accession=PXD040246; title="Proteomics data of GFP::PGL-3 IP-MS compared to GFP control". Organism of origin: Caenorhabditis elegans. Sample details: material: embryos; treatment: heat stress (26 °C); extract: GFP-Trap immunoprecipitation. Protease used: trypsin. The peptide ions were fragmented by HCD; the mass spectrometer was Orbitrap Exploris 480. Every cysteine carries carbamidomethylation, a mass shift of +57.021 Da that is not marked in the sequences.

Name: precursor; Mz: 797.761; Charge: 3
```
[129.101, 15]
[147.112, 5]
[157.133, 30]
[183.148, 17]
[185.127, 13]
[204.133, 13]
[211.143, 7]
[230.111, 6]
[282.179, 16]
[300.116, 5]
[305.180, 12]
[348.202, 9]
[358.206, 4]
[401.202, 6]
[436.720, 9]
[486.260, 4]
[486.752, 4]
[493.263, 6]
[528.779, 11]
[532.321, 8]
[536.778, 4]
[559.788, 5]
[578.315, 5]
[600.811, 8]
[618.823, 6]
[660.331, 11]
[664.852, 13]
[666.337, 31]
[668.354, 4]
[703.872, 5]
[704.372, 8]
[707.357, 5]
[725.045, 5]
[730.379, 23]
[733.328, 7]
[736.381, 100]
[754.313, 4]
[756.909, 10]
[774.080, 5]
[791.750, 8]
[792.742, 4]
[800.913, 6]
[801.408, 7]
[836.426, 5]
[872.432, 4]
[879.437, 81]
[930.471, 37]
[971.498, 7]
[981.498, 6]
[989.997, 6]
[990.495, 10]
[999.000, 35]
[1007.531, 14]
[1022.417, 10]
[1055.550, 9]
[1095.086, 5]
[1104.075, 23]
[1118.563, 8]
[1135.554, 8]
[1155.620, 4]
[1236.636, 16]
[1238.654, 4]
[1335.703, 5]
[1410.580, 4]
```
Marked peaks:
129.10: y1-H2O
147.11: y1
157.13: a2
183.15: int(LP-CO)
185.13: b2
204.13: y2
211.14: int(LP)
230.11: int(TQ)
282.18: b3
305.18: y3
348.20: int(PIH)
358.21: int(TQK)
493.26: b10++
528.78: b11++
532.32: b5
559.79: y11-NH3++
578.32: b12++
618.82: y12++
668.35: y13++
703.87: y14++
704.37: y14++ isotope
736.38: y22+++
756.91: b15++
774.08: y23+++
791.75: p-H2O+++
800.91: y16++
801.41: y16++ isotope
836.43: y17++
879.44: y9
930.47: y19++
990.00: y20-H2O++
990.50: y10-NH3
999.00: y20++
1007.53: y10
1055.55: y21++
1104.08: y22++
1118.56: y11-NH3
1155.62: b12
1236.64: y12
1238.65: b13-H2O
1335.70: y13
Candidate peptides:
1) ALPIHTSAGHAVTQKPSSTTTTGK - near certain
Mods: none
Molecular formula: C102H171N31O35
Theoretical neutral mass: 2390.2554 Da
Intensity explained: 76%
Bond coverage: 15 of 23
Protein: Stress-induced protein 1 (sip-1, Q20363)
Species: Caenorhabditis elegans
Precursor neutral mass: 2390.261 Da
Order taken from the database: T6-S7, G9-H10, T13-Q14, P16-T21